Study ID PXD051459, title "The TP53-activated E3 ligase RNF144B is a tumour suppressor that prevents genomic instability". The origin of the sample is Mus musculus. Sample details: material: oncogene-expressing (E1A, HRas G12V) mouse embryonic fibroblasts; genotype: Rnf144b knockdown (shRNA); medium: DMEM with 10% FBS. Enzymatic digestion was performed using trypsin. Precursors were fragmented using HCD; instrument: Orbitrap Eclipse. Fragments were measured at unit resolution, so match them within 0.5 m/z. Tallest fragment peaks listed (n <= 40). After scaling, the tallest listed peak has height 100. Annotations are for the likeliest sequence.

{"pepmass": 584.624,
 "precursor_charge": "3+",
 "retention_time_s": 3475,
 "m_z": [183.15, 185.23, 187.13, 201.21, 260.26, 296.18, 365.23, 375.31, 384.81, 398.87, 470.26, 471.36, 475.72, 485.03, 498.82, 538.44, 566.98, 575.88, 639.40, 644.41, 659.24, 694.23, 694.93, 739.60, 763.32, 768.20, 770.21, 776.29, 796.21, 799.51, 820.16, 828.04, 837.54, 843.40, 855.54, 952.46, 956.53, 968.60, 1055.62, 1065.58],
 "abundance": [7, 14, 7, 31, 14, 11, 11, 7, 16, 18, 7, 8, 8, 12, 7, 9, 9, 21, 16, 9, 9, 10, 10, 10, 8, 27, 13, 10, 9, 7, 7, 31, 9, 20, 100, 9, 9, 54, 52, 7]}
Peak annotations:
y3 365.23
y3²⁺ 183.15
y7 843.40
y8 956.53
y10²⁺ 575.88
y11²⁺ 644.41
y13²⁺ 799.51
y14²⁺ 828.04
b6 659.24
b7 796.21
b7²⁺ 398.87
b9²⁺ 498.82
b12²⁺ 694.23
b13²⁺ 768.20
y2-NH3 201.21
y9-H2O²⁺ 538.44
y10-H2O²⁺ 566.98
Call: PGFYHGHISYLDFAK
Match confidence: 99%
Alternatives: nothing close
Calculated mass: 1750.8467 Da
Share of listed intensity explained: 37%
Bond coverage: 10 of 14